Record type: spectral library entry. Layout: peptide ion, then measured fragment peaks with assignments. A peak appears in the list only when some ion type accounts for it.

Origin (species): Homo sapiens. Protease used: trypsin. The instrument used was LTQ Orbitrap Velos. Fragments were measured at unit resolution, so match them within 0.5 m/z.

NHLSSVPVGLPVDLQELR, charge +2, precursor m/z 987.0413
	1335.77 : 100 = y12
	1336.79 : 50 = y12 13C
	620.31 : 33 = b6-18
	951.68 : 17 = y8-18
	658.37 : 15 = y5
	1139.63 : 13 = y10
	638.40 : 13 = b6
	952.49 : 12 = y8-18 13C
	1004.63 : 9 = b10
	929.88 : 9 = y17^2
	1434.94 : 7 = y13
	773.39 : 6 = y6
	1608.83 : 6 = y15
	1315.69 : 6 = b13
	452.31 : 5 = b4
Estimated confidence: 99%

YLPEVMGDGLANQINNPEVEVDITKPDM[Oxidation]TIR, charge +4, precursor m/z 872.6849
	994.21 : 100 = y17^2
	1071.49 : 52 = y29^3
	1050.72 : 44 = y18^2
	799.68 : 41 = b15-18^2
	919.27 : 17 = y25^3
	962.89 : 15 = y26^3
	805.28 : 15 = y21^3
	880.20 : 15 = y15^2
	937.18 : 14 = y16^2
	1171.92 : 9 = y20^2
	602.30 : 7 = b5
	733.38 : 6 = b6
	1075.43 : 4 = b10
	1146.50 : 4 = b11
	977.60 : 4 = y8
Estimated confidence: 99%

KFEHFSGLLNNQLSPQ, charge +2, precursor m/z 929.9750
	1615.73 : 100 = b14
	1616.76 : 97 = b14 13C
	808.63 : 77 = b14^2
	1528.81 : 46 = b13
	1059.61 : 45 = b9
	1529.80 : 41 = b13 13C
	799.59 : 39 = b14-18^2
	1060.58 : 25 = b9 13C
	946.48 : 23 = b8
	689.40 : 20 = b5
	776.46 : 18 = b6
	331.20 : 17 = y3
	865.89 : 14 = y15^2
	542.31 : 14 = b4
	1173.56 : 12 = b10
	1415.75 : 12 = b12
	1511.77 : 11 = b13-17
	1174.66 : 10 = b10 13C
	777.50 : 9 = b6 13C
Estimated confidence: 99%

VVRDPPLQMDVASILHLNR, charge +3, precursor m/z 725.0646
	652.46 : 100 = y5
	539.26 : 91 = y4
	852.56 : 76 = y7 or y15^2
	923.54 : 60 = y8
	653.42 : 51 = y5 13C
	576.49 : 40 = b10^2
	905.47 : 38 = b8
	625.78 : 34 = b11^2 or y11-18^2
	924.59 : 29 = y8 13C
	567.33 : 27 = b5
	384.17 : 25 = y3-18
	777.50 : 24 = b7
	540.30 : 23 = y4 13C
	1022.65 : 22 = y9
	402.31 : 21 = y3
	661.49 : 20 = b12^2
Estimated confidence: 90%